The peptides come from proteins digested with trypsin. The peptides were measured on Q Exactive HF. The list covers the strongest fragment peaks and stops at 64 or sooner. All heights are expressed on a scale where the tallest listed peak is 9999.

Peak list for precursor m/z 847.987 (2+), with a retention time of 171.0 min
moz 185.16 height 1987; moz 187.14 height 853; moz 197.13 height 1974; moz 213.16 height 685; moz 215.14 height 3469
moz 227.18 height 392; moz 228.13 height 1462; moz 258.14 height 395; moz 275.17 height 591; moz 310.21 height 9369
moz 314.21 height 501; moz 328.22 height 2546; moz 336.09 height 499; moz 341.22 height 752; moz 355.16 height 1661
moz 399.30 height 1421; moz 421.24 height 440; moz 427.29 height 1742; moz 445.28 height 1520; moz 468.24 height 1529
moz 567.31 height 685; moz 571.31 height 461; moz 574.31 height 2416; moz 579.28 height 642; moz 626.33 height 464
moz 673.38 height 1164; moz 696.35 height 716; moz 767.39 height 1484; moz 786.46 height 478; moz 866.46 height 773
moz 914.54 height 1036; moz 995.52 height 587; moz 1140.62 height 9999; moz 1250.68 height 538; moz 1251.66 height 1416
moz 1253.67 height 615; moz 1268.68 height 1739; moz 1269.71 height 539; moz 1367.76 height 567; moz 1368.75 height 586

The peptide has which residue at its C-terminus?
Lysine, symbol K.

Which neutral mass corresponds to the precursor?
In daltons, 1693.959, from (m/z − 1.00728) × 2.

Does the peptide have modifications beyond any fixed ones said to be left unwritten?
No, none.

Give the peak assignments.
275.17 y2, 445.28 y4, 574.31 y5, 673.38 y6, 786.46 y7, 914.54 y8, 1140.62 y10, 1268.68 y11, 1367.76 y12, 215.14 b2, 328.22 b3, 427.29 b4, 1250.68 b11, 258.14 y2-NH3, 1251.66 y11-NH3, 626.33 y11-NH3²⁺, 197.13 b2-H2O, 310.21 b3-H2O, 187.14 a2, 399.30 a4, 185.16 int IV-CO, 213.16 int IV, 228.13 int VQ, 314.21 int TIV, 341.22 int IVQ, 355.16 int QPE, 468.24 int PEQI, 567.31 int PEQIV, 696.35 int PEQIVE

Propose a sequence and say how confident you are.
LTIVQPEQIVEAVQK
Est. probability: 99%

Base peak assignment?
m/z 1140.62 is y10: the last 10 residues (PEQIVEAVQK), charge 1+.

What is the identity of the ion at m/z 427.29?
At m/z 427.29 the ion is b4, which denotes the first 4 residues (LTIV), charge 1+.

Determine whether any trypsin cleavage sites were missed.
None were missed.

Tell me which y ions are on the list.
y2, y4, y5, y6, y7, y8, y10, y11 and y12.